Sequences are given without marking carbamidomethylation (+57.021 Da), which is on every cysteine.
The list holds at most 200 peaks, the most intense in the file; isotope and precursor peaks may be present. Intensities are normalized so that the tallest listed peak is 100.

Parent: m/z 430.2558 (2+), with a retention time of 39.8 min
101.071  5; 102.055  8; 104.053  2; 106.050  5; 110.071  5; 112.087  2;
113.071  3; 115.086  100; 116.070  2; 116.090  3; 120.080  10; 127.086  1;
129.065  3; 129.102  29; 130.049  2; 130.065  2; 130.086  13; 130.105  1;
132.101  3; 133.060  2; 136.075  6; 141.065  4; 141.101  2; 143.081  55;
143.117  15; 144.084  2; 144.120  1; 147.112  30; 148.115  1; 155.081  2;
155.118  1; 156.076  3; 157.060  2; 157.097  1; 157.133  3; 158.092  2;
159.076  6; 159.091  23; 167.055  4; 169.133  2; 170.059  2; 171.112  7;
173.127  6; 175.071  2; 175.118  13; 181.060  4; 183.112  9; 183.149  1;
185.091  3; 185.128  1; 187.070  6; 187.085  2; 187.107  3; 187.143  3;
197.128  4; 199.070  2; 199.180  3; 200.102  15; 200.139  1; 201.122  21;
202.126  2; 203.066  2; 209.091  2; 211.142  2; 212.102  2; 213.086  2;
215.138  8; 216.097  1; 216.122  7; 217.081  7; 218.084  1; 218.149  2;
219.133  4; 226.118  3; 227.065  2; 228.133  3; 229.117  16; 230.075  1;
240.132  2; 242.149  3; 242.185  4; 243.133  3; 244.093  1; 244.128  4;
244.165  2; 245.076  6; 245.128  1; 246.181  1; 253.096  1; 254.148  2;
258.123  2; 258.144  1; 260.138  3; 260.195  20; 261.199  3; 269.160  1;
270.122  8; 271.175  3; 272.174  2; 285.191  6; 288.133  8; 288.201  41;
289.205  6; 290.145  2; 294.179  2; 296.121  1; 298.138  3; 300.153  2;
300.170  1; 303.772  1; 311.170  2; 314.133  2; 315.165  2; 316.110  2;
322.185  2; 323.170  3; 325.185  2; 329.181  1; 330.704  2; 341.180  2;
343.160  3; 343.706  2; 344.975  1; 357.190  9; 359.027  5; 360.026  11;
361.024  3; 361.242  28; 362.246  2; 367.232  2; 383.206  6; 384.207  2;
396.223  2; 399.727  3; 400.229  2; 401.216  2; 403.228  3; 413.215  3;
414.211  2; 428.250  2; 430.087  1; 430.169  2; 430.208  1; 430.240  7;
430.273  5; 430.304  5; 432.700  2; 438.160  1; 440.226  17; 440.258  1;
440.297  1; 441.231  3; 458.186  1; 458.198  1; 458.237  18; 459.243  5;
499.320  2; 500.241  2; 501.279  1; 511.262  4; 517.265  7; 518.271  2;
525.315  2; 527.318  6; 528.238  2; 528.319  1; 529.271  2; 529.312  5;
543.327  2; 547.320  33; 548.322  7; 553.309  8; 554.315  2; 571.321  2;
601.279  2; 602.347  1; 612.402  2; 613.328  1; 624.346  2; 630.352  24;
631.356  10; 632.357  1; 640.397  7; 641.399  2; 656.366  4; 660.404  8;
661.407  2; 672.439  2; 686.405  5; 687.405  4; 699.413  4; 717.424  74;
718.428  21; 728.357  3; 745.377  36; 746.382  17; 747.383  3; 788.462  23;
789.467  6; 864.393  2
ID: AAGLWTIK, 0.99
Modifications: none; Elemental formula: C41H66N10O10; Theoretical neutral mass: 858.4963 Da; Mass error: +0.8 ppm; Backbone bonds with an ion: 7 of 7; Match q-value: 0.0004; Measured neutral mass: 858.497 Da; Specificity: one end was not made by the enzyme; Order taken from the database: none
Fragment ions:
* 101.071 = internal AG-CO
* 115.086 = a2
* 116.090 = a2 M+1
* 129.065 = internal AG
* 129.102 = y1-H2O
* 130.086 = y1-NH3
* 143.081 = b2
* 143.117 = internal GL-CO
* 144.084 = b2 M+1
* 144.120 = internal GL-CO M+1
* 147.112 = y1
* 148.115 = y1 M+1
* 159.091 = W immonium
* 171.112 = internal GL
* 187.143 = internal TI-CO
* 197.128 = internal TI-H2O
* 200.102 = b3
* 215.138 = internal TI
* 242.149 = internal AGL
* 242.185 = y2-H2O
* 260.138 = internal WT-CO
* 260.195 = y2
* 261.199 = y2 M+1
* 270.122 = internal WT-H2O
* 272.174 = internal LW-CO
* 288.133 = internal WT
* 300.170 = internal LW
* 330.704 = y5++
* 357.190 = internal GLW
* 361.242 = y3
* 362.246 = y3 M+1
* 383.206 = internal LWT-H2O
* 384.207 = internal LWT-H2O M+1
* 401.216 = internal LWT
* 458.237 = internal GLWT
* 459.243 = internal GLWT M+1
* 529.312 = y4-H2O
* 547.320 = y4
* 548.322 = y4 M+1
* 660.404 = y5
* 661.407 = y5 M+1
* 699.413 = y6-H2O
* 717.424 = y6
* 718.428 = y6 M+1
* 788.462 = y7
* 789.467 = y7 M+1

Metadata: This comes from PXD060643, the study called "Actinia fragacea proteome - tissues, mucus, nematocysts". Sample species: Actinia fragacea. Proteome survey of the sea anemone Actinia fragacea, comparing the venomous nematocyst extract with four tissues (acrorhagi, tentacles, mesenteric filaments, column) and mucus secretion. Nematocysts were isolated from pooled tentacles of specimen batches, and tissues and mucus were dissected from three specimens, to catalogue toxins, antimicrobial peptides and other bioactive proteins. The sample: extract: SDT buffer protein extract, trypsin digest. Protein cleavage by trypsin. Mass spectrometer used: Q Exactive HF.